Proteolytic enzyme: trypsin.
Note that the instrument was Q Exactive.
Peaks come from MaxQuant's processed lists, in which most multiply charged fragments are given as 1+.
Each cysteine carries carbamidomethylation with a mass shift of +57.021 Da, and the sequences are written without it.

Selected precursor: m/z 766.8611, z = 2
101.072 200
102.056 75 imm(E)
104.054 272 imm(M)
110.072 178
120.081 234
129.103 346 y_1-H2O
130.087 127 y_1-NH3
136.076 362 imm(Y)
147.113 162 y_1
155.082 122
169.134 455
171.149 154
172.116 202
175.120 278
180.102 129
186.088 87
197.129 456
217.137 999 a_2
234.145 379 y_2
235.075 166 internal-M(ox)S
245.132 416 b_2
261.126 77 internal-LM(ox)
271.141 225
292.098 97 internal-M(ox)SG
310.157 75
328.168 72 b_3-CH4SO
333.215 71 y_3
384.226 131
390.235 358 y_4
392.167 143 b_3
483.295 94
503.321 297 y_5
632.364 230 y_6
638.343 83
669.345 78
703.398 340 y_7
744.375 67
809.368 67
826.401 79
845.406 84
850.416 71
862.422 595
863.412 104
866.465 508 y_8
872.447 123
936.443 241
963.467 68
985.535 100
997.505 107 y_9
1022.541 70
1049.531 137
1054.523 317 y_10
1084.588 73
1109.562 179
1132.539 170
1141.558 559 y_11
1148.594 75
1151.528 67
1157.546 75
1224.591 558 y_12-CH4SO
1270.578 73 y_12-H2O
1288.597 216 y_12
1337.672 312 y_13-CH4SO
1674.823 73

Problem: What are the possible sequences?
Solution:
#1 MLM(ox)SGMYAELGVSK, 99%

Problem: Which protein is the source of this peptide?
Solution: Nodulin-like domain-containing protein (Tb03.26J7.120, Q580N5), residues 3 to 16.